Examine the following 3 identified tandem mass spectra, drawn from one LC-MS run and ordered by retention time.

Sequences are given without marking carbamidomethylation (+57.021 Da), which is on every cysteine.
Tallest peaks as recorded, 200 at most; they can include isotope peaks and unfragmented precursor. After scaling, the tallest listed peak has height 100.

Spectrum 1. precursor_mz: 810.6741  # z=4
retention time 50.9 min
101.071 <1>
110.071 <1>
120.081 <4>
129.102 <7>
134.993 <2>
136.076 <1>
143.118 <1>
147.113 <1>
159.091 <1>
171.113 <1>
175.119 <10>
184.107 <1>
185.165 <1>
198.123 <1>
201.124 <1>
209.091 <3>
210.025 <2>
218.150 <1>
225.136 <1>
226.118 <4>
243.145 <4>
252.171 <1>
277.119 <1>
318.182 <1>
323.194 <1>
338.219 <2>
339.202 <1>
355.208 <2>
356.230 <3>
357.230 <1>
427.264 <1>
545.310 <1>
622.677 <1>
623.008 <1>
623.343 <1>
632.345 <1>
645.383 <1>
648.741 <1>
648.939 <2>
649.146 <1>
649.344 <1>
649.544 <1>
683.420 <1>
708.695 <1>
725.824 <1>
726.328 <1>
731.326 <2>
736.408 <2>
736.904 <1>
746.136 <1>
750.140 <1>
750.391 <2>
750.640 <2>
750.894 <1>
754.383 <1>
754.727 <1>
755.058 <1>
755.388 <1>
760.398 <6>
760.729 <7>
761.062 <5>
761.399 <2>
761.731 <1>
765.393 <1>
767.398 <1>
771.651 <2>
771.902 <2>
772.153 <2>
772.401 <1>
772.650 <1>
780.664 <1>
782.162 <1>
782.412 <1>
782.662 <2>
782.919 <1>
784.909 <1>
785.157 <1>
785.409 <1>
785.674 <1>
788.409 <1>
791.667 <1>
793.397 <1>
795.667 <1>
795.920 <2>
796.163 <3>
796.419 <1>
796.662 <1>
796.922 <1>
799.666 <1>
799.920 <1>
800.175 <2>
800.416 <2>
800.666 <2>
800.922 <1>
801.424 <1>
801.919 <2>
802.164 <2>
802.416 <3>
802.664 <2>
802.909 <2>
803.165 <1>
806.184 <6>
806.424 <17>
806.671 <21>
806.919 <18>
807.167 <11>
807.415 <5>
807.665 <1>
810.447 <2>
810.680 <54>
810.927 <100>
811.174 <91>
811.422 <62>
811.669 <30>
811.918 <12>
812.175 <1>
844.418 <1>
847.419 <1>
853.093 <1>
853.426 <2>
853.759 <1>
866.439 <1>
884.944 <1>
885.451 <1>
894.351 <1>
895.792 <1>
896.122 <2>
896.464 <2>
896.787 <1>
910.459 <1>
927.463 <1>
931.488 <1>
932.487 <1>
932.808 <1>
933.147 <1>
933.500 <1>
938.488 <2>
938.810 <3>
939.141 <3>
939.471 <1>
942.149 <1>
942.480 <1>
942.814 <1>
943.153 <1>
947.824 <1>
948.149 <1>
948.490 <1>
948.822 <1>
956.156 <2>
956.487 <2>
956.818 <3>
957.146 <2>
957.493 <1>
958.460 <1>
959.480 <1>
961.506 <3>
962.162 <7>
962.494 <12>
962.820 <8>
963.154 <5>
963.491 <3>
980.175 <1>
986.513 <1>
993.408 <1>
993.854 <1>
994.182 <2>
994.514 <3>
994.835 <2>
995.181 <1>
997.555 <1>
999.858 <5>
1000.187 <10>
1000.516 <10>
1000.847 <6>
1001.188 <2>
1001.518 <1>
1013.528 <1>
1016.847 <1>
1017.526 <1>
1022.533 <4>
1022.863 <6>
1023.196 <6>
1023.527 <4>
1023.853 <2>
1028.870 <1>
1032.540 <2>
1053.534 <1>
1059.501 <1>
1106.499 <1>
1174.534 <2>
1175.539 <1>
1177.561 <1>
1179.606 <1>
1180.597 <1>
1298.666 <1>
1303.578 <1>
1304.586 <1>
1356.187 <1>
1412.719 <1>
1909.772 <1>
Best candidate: NKLAQKYDHQREQELREWIEGVTGRR (0.90)
Modified residues: none
Formula: C139H223N47O43
Ion assignments:
- imm(Q), 101.07
- imm(H), 110.07
- imm(Y), 136.08
- imm(W), 159.09
- y1, 175.12
- b2-H2O, 225.14
- b2-NH3, 226.12
- b2, 243.15
- y6++, 323.19
- b3-H2O, 338.22
- b3-NH3, 339.20
- b3, 356.23
- b3 isotope, 357.23
- b4, 427.26
- y6, 645.38
- b6, 683.42
- y12++, 736.41
- y12++ isotope, 736.90
- y24++++, 750.14
- y24++++ isotope, 750.39
- y24++++ 2nd isotope, 750.64
- y24++++ 3rd isotope, 750.89
- y18+++, 760.40
- y18+++ isotope, 760.73
- y18+++ 2nd isotope, 761.06
- y18+++ 3rd isotope, 761.40
- y25++++, 782.16
- y25++++ isotope, 782.41
- y25++++ 2nd isotope, 782.66
- y25++++ 3rd isotope, 782.92
- precursor-H2O++++, 806.18
- precursor-NH3++++, 806.42
- precursor-NH3++++ isotope, 806.67
- precursor-NH3++++ 2nd isotope, 806.92
- precursor-NH3++++ 3rd isotope, 807.17
- precursor++++, 810.68
- precursor++++ isotope, 810.93
- precursor++++ 2nd isotope, 811.17
- precursor++++ 3rd isotope, 811.42
- y20+++, 853.09
- y20+++ isotope, 853.43
- y20+++ 2nd isotope, 853.76
- b14++, 884.94
- b14++ isotope, 885.45
- y21+++, 895.79
- y21+++ isotope, 896.12
- y21+++ 2nd isotope, 896.46
- y22+++, 938.49
- b8, 961.51
- y23+++, 962.16
- y23+++ isotope, 962.49
- y23+++ 2nd isotope, 962.82
- y23+++ 3rd isotope, 963.15
- y24+++, 999.86
- y24+++ isotope, 1000.19
- y24+++ 2nd isotope, 1000.52
- y24+++ 3rd isotope, 1000.85
- b25+++, 1022.53
- b25+++ isotope, 1022.86
- b25+++ 2nd isotope, 1023.20
- b25+++ 3rd isotope, 1023.53

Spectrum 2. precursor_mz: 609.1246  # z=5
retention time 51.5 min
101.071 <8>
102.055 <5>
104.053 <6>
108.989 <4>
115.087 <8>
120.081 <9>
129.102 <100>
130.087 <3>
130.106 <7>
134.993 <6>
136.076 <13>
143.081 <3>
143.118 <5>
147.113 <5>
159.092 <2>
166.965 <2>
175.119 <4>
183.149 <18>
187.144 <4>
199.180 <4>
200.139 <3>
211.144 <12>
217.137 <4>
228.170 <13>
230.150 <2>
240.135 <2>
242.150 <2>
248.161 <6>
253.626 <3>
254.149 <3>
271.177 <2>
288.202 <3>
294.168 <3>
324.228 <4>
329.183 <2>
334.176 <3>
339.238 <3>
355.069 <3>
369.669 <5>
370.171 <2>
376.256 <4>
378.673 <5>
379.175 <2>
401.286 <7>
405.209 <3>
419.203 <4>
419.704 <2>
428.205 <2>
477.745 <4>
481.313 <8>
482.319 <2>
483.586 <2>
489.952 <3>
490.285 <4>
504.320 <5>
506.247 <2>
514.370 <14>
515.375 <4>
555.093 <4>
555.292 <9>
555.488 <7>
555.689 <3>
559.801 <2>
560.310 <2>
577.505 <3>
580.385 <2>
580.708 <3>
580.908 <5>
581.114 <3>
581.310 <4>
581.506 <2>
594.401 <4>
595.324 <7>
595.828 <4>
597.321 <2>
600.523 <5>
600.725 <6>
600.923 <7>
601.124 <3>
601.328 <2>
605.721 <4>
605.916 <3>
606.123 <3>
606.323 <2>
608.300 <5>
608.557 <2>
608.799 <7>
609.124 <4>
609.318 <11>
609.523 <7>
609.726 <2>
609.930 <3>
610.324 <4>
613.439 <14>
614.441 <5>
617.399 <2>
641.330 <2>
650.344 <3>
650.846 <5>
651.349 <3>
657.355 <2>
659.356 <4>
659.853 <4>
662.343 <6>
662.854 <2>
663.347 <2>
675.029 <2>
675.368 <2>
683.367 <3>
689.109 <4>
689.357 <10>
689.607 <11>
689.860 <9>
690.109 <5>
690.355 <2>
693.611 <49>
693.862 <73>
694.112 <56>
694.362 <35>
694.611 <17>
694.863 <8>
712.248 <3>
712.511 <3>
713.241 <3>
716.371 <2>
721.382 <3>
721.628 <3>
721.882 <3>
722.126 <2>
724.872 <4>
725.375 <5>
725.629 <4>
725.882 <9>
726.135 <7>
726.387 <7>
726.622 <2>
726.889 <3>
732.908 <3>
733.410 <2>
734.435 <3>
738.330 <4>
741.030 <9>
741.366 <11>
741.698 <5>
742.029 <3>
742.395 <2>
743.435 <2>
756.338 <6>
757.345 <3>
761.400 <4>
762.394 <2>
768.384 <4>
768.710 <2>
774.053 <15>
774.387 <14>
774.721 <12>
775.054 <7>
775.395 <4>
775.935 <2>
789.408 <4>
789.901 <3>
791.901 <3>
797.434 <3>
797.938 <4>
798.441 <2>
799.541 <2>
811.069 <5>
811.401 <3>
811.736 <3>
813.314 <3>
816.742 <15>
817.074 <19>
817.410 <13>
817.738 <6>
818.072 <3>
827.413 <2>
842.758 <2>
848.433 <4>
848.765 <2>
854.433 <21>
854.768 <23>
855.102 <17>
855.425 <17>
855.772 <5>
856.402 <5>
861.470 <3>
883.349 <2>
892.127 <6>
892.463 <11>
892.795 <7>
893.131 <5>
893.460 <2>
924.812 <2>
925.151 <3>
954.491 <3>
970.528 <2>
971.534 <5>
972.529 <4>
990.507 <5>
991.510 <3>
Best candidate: (+43.01)-VKPLLQVTRQEEEMQAKEDELQKTK (0.99)
Modified residues: carbamylation on the N-terminus
Formula: C129H221N37O45S
Ion assignments:
- imm(Q), 101.07
- imm(E), 102.06
- imm(M), 104.05
- a1, 115.09
- y1-H2O, 129.10
- y1-NH3, 130.09
- y1-H2O isotope, 130.11
- b1, 143.08
- y1, 147.11
- y2-H2O, 230.15
- y2, 248.16
- b2-NH3, 254.15
- b2, 271.18
- y3, 376.26
- b4, 481.31
- b4 isotope, 482.32
- y12+++, 483.59
- y4, 504.32
- y23^5, 555.09
- y23^5 isotope, 555.29
- y23^5 2nd isotope, 555.49
- y23^5 3rd isotope, 555.69
- y9++, 559.80
- y24^5, 580.71
- y24^5 isotope, 580.91
- y24^5 2nd isotope, 581.11
- y24^5 3rd isotope, 581.31
- b5, 594.40
- y10++, 595.32
- y10++ isotope, 595.83
- precursor-NH3^5, 605.72
- precursor-NH3^5 isotope, 605.92
- precursor^5, 609.12
- y5, 617.40
- y11-H2O++, 650.34
- y11-NH3++, 650.85
- y11-NH3++ isotope, 651.35
- y11++, 659.36
- y11++ isotope, 659.85
- y12++, 724.87
- y12++ isotope, 725.38
- b12++, 732.91
- b12++ isotope, 733.41
- y18+++, 741.03
- y18+++ isotope, 741.37
- y18+++ 2nd isotope, 741.70
- y18+++ 3rd isotope, 742.03
- y19+++, 774.05
- y19+++ isotope, 774.39
- y19+++ 2nd isotope, 774.72
- y19+++ 3rd isotope, 775.05
- b13++, 797.43
- b13++ isotope, 797.94
- b13++ 2nd isotope, 798.44
- y20+++, 816.74
- y20+++ isotope, 817.07
- y20+++ 2nd isotope, 817.41
- y20+++ 3rd isotope, 817.74
- y21+++, 854.43
- y21+++ isotope, 854.77
- y21+++ 2nd isotope, 855.10
- y7, 861.47
- y22+++, 892.13
- y22+++ isotope, 892.46
- y22+++ 2nd isotope, 892.80
- y22+++ 3rd isotope, 893.13
- y8, 990.51
- y8 isotope, 991.51

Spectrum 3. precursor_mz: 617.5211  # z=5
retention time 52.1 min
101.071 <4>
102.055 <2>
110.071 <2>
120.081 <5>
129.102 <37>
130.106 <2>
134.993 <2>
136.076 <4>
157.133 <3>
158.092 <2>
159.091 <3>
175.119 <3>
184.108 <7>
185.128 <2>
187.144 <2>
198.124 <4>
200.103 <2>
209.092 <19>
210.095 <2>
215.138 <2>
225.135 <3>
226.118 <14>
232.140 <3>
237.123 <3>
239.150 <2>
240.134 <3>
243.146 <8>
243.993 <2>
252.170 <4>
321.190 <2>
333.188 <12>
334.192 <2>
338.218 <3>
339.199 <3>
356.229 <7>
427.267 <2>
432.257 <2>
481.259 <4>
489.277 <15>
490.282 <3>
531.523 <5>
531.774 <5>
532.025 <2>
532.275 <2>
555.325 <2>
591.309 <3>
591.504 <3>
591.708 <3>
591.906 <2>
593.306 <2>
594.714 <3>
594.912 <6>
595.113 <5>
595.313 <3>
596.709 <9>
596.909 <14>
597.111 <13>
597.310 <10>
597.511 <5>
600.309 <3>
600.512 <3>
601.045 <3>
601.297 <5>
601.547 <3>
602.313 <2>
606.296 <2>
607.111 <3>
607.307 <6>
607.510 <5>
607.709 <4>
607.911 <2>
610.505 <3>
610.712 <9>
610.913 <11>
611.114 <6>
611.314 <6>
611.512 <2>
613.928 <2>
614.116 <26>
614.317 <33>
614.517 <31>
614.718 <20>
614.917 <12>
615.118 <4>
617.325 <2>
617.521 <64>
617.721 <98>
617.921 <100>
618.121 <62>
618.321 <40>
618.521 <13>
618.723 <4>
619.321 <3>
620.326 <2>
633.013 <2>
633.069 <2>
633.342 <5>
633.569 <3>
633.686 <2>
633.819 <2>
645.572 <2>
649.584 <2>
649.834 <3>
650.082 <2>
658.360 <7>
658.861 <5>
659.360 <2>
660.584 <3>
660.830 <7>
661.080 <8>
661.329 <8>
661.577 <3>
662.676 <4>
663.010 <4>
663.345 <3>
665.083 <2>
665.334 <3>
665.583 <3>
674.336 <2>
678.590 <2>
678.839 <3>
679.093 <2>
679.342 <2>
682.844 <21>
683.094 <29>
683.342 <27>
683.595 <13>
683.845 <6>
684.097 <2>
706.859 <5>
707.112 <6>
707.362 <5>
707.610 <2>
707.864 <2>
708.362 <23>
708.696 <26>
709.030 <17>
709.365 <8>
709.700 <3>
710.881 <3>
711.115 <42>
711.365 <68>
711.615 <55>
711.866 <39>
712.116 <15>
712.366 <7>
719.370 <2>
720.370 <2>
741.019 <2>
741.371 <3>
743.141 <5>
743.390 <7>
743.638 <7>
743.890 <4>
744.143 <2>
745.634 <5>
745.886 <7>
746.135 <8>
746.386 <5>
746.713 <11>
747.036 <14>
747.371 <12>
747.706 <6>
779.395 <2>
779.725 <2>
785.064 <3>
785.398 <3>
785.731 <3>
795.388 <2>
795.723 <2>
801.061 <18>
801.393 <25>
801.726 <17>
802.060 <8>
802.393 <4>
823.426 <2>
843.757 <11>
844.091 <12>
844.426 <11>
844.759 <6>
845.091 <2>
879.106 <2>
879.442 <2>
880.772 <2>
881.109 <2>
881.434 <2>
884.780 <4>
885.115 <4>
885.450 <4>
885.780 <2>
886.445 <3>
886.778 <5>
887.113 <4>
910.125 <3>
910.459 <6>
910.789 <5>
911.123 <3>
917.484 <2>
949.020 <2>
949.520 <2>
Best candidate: NKLAQKYDHQREQELREWIEGVTGR (0.99)
Modified residues: none
Formula: C133H211N43O42
Ion assignments:
- imm(Q), 101.07
- imm(E), 102.06
- imm(H), 110.07
- imm(Y), 136.08
- y1-NH3, 158.09
- imm(W), 159.09
- y1, 175.12
- b2-H2O, 225.14
- b2-NH3, 226.12
- y2, 232.14
- b2, 243.15
- y3, 333.19
- y3 isotope, 334.19
- b3-H2O, 338.22
- b3-NH3, 339.20
- b3, 356.23
- b4, 427.27
- y4, 432.26
- b8++, 481.26
- y5, 489.28
- y5 isotope, 490.28
- b5, 555.33
- y10-NH3++, 593.31
- y24^5, 594.71
- y24^5 isotope, 594.91
- y24^5 2nd isotope, 595.11
- y24^5 3rd isotope, 595.31
- y6-H2O, 600.31
- y6-NH3, 601.30
- precursor-NH3^5, 614.12
- precursor-NH3^5 isotope, 614.32
- precursor-NH3^5 2nd isotope, 614.52
- precursor-NH3^5 3rd isotope, 614.72
- precursor^5, 617.52
- precursor^5 isotope, 617.72
- precursor^5 2nd isotope, 617.92
- precursor^5 3rd isotope, 618.12
- y11++, 658.36
- y11++ isotope, 658.86
- y11++ 2nd isotope, 659.36
- y16+++, 662.68
- y16+++ isotope, 663.01
- y16+++ 2nd isotope, 663.35
- y17+++, 708.36
- y17+++ isotope, 708.70
- y17+++ 2nd isotope, 709.03
- y17+++ 3rd isotope, 709.37
- b18+++, 785.06
- b18+++ isotope, 785.40
- b18+++ 2nd isotope, 785.73
- y19+++, 801.06
- y19+++ isotope, 801.39
- y19+++ 2nd isotope, 801.73
- y19+++ 3rd isotope, 802.06
- y20+++, 843.76
- y20+++ isotope, 844.09
- y20+++ 2nd isotope, 844.43
- y20+++ 3rd isotope, 844.76
- b21+++, 884.78
- b21+++ isotope, 885.12
- b21+++ 2nd isotope, 885.45
- b21+++ 3rd isotope, 885.78
- y22+++, 910.13
- y22+++ isotope, 910.46
- y22+++ 2nd isotope, 910.79
- y22+++ 3rd isotope, 911.12
- y8, 917.48

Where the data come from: Sample: Homo sapiens. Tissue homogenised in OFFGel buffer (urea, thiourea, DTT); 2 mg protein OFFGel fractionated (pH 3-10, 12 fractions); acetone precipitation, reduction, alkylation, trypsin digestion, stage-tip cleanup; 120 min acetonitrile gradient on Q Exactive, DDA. Experimental condition: run type: fraction series; material: ureter tissue; clinical group: healthy; extract: whole tissue protein extract, OFFGel isoelectric focusing prefractionation, tryptic digest; method: Q Exactive, 120 min reversed-phase gradient, DDA; fraction: OFFGel fraction 9. The digest was prepared with trypsin. Precursor fragmentation: HCD.